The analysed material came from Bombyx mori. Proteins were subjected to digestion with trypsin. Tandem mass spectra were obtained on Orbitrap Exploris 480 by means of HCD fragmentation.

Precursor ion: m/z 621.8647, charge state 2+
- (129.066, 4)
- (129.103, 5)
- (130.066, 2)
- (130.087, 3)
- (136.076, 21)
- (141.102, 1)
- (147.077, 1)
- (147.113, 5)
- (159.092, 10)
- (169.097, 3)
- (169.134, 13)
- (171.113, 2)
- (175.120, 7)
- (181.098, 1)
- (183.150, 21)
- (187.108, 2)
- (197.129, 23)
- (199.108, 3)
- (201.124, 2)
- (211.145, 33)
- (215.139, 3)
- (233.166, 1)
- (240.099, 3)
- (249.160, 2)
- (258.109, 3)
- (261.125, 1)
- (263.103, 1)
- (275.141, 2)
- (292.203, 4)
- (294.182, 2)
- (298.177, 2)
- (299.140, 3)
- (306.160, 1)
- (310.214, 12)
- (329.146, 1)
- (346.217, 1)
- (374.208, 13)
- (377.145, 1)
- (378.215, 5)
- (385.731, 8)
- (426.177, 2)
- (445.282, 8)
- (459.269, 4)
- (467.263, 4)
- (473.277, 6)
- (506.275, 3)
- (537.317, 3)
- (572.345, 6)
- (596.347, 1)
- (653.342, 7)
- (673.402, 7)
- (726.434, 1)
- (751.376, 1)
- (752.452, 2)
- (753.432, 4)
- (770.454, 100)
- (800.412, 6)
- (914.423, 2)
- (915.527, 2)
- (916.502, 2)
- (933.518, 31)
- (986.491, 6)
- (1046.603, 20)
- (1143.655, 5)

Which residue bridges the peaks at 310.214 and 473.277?
Between the peaks lies a gap of 163.063, matching tyrosine (Y), for which the residue mass is 163.063.

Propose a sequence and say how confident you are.
VPLYPTIGNIR 99%

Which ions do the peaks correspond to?
imm(Y) at 136.076, a2 at 169.134, int IG at 171.113, y1 at 175.120, int PT-H2O at 181.098, int PL-CO at 183.150, b2 at 197.129, int PT at 199.108, int PL at 211.145, int TI at 215.139, int YP at 261.125, b3-H2O at 292.203, b3 at 310.214, int PLY at 374.208, y7++ at 385.731, a4 at 445.282, y4 at 459.269, y8++ at 467.263, b4 at 473.277, y6 at 673.402, y7-NH3 at 753.432, y7 at 770.454, y8 at 933.518, y9 at 1046.603, y10 at 1143.655

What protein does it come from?
Uncharacterized protein (101738895, A0A8R2APU8), residues 114 to 124.

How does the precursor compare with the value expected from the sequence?
From the calculated m/z, 621.8639, an error of +1.3 ppm follows.